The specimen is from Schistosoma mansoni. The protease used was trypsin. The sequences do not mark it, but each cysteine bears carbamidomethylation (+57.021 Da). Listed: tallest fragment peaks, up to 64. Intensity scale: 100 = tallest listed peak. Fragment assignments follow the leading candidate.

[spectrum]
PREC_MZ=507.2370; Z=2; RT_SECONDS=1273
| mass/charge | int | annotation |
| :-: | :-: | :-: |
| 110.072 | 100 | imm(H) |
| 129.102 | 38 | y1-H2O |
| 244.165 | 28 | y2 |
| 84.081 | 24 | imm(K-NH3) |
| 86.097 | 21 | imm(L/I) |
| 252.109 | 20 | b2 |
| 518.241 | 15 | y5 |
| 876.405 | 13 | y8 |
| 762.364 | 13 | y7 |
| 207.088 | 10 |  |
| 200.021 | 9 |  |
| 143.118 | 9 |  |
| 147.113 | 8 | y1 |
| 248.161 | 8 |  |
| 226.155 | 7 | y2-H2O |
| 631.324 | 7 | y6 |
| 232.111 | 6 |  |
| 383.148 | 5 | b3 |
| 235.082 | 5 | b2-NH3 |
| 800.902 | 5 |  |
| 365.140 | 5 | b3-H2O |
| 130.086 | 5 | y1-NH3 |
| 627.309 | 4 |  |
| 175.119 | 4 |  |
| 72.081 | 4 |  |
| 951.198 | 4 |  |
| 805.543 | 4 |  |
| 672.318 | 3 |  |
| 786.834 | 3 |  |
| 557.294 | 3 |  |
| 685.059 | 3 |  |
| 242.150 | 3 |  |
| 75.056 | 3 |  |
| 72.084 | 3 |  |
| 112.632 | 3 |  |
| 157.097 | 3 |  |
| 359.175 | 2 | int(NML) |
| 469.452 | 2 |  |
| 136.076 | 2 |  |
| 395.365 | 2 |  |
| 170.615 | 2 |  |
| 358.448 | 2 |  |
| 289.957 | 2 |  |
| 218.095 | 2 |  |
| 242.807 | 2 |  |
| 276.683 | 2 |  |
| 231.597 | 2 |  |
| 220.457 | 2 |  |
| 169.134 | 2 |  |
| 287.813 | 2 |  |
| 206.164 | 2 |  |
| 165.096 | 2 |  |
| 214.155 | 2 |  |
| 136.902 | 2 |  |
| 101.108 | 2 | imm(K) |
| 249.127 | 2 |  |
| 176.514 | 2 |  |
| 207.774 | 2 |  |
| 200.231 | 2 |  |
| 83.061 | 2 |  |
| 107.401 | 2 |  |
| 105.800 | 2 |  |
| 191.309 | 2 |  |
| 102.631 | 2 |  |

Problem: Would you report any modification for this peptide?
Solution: No modification to report.

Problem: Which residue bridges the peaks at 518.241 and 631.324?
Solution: A difference of 113.083 is observed; it matches leucine or isoleucine (L/I), residue mass 113.084.

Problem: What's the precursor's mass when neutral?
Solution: (m/z − 1.00728) × 2 = 1012.459 Da.

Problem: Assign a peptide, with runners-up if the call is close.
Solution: HNMLGGCPK - high, 99%